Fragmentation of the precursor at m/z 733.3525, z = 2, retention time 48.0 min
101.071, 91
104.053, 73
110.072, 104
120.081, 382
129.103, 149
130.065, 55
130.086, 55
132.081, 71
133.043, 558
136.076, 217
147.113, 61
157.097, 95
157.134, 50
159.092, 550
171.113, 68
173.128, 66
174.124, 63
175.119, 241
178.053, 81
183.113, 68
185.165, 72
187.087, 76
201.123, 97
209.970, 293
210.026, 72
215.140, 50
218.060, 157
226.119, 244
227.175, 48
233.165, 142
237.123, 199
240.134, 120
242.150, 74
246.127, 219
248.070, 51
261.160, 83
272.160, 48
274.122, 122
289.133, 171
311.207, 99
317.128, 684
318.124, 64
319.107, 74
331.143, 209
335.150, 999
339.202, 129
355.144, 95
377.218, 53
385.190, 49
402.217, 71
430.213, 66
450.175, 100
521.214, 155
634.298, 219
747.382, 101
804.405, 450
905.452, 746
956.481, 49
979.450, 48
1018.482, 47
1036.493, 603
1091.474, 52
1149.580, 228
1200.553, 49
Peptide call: VGC(+57.02)LMTGLLADC(+57.02)R [99%]
Backbone bonds with an ion: 11 of 12 | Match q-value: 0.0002
Identified fragments: [(104.053, "immonium M"), (129.103, "a2"), (133.043, "immonium C(cam)"), (157.097, "b2"), (171.113, "internal GL"), (175.119, "y1"), (218.060, "internal GC(+57.02)"), (227.175, "internal LL"), (246.127, "internal C(+57.02)L-CO"), (272.160, "internal TGL"), (274.122, "internal C(+57.02)L"), (289.133, "a3"), (317.128, "b3"), (318.124, "y2-NH3"), (331.143, "internal GC(+57.02)L"), (335.150, "y2"), (402.217, "a4"), (430.213, "b4"), (450.175, "y3"), (521.214, "y4"), (634.298, "y5"), (747.382, "y6"), (804.405, "y7"), (905.452, "y8"), (1018.482, "y9-H2O"), (1036.493, "y9"), (1149.580, "y10")]

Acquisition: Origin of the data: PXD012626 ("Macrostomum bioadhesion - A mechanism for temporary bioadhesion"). The sample material stems from Macrostomum lignano. The protease here was trypsin. Instrument = Q Exactive; fragmentation = HCD.